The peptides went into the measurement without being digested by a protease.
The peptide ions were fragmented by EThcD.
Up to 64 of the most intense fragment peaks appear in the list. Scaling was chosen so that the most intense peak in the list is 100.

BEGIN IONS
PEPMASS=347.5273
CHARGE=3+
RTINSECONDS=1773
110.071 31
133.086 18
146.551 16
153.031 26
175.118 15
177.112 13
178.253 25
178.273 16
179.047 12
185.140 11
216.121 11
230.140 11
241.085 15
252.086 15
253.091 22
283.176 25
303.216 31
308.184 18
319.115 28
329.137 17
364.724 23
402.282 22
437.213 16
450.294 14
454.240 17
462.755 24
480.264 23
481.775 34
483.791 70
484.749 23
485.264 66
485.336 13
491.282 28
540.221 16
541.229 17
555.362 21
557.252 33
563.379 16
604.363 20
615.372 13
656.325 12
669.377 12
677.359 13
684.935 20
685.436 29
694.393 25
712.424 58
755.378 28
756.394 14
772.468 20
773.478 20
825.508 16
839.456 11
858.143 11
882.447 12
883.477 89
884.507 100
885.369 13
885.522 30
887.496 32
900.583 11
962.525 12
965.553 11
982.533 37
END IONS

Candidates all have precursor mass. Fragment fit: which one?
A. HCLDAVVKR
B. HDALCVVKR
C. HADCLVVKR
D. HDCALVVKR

Choose B, HDALCVVKR. How many b, y, c and z ions match? 10 for A, 15 for B, 10 for C and 12 for D.

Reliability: confident
Fragment annotation: c8+ (883.477), c5+ (557.252), z8+ (887.496), y2+ (303.216), imm H (110.071), c7+ (755.378), b2+ (253.091), y3+ (402.282), y5+ (604.363), z7+ (772.468), c4+ (454.240), b5+ (540.221), b4+ (437.213), y1+ (175.118), z4+ (485.336), c6+ (656.325)